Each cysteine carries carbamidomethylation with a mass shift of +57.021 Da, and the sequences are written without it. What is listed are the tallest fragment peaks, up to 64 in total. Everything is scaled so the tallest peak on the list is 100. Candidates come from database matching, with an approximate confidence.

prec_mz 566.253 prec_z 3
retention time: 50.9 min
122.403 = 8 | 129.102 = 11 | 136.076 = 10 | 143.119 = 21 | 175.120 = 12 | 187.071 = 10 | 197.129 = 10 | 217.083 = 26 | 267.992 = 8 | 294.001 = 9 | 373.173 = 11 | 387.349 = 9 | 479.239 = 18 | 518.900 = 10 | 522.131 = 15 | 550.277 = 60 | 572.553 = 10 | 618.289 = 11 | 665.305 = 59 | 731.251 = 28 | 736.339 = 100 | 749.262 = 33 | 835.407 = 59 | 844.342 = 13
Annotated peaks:
* 175.120 = y1+
* 187.071 = AD internal
* 217.083 = b2+
* 479.239 = y3+
* 550.277 = y4+
* 665.305 = y5+
* 731.251 = b8-H2O+
* 736.339 = y6+
* 749.262 = b8+
* 835.407 = y7+
* 844.342 = b9-H2O+
Putative peptide: TDSDSADGIVADAW[Trp->Kynurenin]NR, 0.85
PTMs: oxidation to kynurenine on W14
Elemental formula: C68H105N21O30
Calculated monoisotopic mass: 1695.7336 Da
Share of listed intensity explained: 74%
Backbone bonds with an ion: 8 of 15
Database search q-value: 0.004

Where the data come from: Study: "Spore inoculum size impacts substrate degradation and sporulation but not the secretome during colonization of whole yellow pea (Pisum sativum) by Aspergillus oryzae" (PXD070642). Organisms in this study: Lathyrus oleraceus and Aspergillus oryzae RIB40. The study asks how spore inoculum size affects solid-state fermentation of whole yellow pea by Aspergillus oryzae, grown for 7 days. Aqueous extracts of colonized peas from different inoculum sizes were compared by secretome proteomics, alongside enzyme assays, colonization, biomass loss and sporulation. Sample conditions: material: aqueous extract of colonized pea; time: 7 days; medium: whole yellow pea (solid-state fermentation). The peptides come from proteins digested with trypsin. Acquired on Orbitrap Exploris 480.